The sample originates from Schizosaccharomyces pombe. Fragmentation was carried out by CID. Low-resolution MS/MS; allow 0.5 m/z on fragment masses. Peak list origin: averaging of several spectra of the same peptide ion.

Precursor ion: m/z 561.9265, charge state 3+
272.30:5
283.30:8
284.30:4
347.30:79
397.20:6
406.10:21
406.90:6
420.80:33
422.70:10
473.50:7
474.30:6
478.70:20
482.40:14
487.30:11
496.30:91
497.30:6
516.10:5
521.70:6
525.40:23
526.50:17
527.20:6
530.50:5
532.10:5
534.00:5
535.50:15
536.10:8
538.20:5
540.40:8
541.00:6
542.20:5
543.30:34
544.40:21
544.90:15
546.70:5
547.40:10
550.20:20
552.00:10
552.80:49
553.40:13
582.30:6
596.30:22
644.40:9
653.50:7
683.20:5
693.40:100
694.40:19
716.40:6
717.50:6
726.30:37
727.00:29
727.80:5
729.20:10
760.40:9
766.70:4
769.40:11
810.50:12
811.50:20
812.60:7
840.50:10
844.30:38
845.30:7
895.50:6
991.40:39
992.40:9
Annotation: 397.20 y3; 525.40 y4; 596.30 y5; 693.40 y6; 347.30 y6^2+; 840.50 y7; 420.80 y7^2+; 478.70 y8^2+; 552.00 y9^2+; 582.30 b5; 729.20 b6; 844.30 b7; 422.70 b7^2+; 991.40 b8; 496.30 b8^2+; 544.90 b9^2+; 644.40 b11^2+; 726.30 b12^2+; 769.40 b13^2+; 487.30 b8-H2O^2+; 760.40 b13-H2O^2+; 694.40 y6 M+1; 845.30 b7 M+1; 992.40 b8 M+1
Sequences that fit:
1. SHVEEFDFPAQYSK	secure, 99%
Modifications: none
Formula: C77H106N18O25
Share of listed intensity explained: 59%
From protein: Vigilin 1 (vgl1, O59810)
Location: 741-754